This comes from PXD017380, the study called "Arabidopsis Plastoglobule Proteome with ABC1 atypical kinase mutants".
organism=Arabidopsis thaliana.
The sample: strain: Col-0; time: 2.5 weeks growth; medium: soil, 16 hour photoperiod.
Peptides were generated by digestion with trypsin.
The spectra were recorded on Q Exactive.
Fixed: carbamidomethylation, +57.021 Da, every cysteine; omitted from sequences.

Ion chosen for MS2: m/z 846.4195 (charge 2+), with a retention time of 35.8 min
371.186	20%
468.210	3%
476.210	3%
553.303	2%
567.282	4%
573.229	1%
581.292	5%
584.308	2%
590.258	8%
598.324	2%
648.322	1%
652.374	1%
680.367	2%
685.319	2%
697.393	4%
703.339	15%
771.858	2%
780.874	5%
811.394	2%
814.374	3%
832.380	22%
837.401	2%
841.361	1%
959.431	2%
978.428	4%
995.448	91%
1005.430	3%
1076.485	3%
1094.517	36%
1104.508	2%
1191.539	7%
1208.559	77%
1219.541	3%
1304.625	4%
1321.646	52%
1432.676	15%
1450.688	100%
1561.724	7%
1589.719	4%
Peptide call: IQELNVYELNEGDR, 99%
Elemental formula: C72H114N20O27
Calculated mass: 1690.8162 Da
Error: +4.9 ppm
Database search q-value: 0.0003
Organism: Arabidopsis thaliana
Measured neutral mass: 1690.824 Da
Stretches of unproven order: I1-Q2, E11-R14
Ions assigned:
476.210	y4
590.258	y5
703.339	y6
832.380	y7
995.448	y8
1094.517	y9
1208.559	y10
1321.646	y11
1450.688	y12
598.324	b5
697.393	b6
573.229	y5-NH3
685.319	y6-H2O
814.374	y7-H2O
978.428	y8-NH3
1191.539	y10-NH3
1304.625	y11-NH3
1432.676	y12-H2O
1561.724	y13-NH3
780.874	y13-H2O^2
581.292	b5-NH3
680.367	b6-NH3
837.401	prec-H2O^2